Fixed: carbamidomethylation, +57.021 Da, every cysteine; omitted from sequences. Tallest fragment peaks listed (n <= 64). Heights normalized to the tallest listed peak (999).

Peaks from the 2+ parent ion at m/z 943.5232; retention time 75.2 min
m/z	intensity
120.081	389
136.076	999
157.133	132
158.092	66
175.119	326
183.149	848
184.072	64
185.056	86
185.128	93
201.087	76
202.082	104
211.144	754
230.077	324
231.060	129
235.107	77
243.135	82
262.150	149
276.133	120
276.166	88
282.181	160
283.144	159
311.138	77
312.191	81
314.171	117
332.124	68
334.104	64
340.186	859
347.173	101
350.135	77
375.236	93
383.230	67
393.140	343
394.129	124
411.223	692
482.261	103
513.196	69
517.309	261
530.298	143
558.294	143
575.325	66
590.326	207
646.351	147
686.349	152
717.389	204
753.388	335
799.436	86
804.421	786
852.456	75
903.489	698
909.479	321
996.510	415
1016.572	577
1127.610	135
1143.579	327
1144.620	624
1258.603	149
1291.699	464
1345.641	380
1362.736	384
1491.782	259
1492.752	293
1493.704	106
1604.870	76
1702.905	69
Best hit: ALPLEAFQLVSAEQLTR
Confidence: secure, 99%
Alternatives: none
Chemical formula: C85H140N22O26; Calculated mass: 1885.0309 Da; Precursor mass error: +0.5 ppm; Bond coverage: 13 of 16; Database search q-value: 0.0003; Protein's organism: Planoprotostelium fungivorum; Measured neutral mass: 1885.032 Da
Fragment matches:
mz,ion
120.081,imm F
157.133,a2
158.092,y1-NH3
175.119,y1
185.128,b2
276.166,y2
282.181,b3
314.171,int. LEA
340.186,int. PLE
347.173,int. AFQ
411.223,int. PLEA
517.309,y4
558.294,int. PLEAF
646.351,y5
686.349,int. PLEAFQ
717.389,y6
804.421,y7
852.456,b8-H2O
903.489,y8
1016.572,y9
1127.610,y10-NH3
1291.699,y11
1362.736,y12
1491.782,y13
1604.870,y14

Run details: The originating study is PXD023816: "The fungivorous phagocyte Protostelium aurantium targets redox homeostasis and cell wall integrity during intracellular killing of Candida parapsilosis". The study's record names Lodderomyces parapsilosis and Planoprotostelium fungivorum. Sample conditions: material: amoeba trophozoite cytoplasmic granules; medium: 2 mM phosphate buffer with Candida parapsilosis as food; extract: 2% acetic acid extract of membrane pellet, 10 kDa concentrated. Protein digestion was performed with trypsin. For these measurements the instrument was Q Exactive HF.